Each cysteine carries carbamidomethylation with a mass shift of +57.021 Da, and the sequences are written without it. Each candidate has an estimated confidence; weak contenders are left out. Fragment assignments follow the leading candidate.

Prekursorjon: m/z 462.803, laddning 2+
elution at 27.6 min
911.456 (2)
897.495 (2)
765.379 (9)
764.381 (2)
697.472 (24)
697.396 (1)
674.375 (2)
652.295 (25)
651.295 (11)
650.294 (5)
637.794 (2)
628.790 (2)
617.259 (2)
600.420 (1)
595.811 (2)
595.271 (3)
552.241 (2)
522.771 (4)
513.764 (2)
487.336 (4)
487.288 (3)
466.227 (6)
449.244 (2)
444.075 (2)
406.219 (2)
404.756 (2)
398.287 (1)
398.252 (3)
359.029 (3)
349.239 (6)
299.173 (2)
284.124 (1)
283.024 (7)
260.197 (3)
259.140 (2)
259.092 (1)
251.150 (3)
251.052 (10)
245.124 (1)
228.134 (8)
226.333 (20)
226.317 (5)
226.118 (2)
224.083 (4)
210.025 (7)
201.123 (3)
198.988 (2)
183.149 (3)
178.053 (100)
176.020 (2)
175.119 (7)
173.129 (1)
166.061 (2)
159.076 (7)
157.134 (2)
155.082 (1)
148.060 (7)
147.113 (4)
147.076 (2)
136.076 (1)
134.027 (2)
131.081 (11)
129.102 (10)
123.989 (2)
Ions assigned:
175.12: y1 +R
487.34: y4 +KLA
600.42: y5 +I
697.47: y6 +P
349.24: y6²⁺
228.13: b2 +VQ
404.76: y7-NH3²⁺
Ranked matches:
* VQPIKLAR | 90%
PTMs: none; Calculated monoisotopic mass: 923.5916 Da; Share of listed intensity explained: 14%; Bonds covered: 4 of 7; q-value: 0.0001; Order not shown by the fragments: V1-Q2, K5-A7

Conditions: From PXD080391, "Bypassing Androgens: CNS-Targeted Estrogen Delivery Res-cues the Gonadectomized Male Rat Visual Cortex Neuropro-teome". Species of origin: Rattus norvegicus. Recorded for this sample: strain: Brown Norway; material: visual cortex. Protein digestion was performed with trypsin. Run on Orbitrap Exploris 480.